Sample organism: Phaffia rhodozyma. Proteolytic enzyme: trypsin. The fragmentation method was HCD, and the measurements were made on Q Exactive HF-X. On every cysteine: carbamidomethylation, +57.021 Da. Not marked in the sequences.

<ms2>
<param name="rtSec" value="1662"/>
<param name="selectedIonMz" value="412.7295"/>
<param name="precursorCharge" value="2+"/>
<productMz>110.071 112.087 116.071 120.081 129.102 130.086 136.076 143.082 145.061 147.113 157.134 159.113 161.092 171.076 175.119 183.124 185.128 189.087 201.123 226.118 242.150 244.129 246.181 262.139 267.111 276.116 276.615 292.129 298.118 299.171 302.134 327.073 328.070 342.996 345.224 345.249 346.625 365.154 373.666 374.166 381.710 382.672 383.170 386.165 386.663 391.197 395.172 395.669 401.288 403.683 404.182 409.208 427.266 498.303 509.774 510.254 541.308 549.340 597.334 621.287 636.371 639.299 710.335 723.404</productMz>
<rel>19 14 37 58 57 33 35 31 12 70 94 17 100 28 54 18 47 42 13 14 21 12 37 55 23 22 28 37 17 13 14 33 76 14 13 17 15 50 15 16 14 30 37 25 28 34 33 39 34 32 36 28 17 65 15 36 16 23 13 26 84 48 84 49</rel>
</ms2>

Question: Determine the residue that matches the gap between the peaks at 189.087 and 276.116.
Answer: The two peaks differ by 87.029; this matches serine (S), residue mass 87.032.

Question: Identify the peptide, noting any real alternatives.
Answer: TSSGFVVK - 99%

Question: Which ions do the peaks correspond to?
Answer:
y(1): 147.113
y(2): 246.181
y(3): 345.249
y(5): 549.340
y(6): 636.371
y(7): 723.404
b(2): 189.087
b(3): 276.116
y(1)-18: 129.102
y(1)-17: 130.086
b(2)-18: 171.076
a(2): 161.092
int(SGF): 292.129
int(SGFV): 391.197
imm F: 120.081

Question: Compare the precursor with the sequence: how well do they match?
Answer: theoretical_mz=412.7293; error=+0.6 ppm.

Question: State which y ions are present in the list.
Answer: y1, y2, y3, y5, y6 and y7.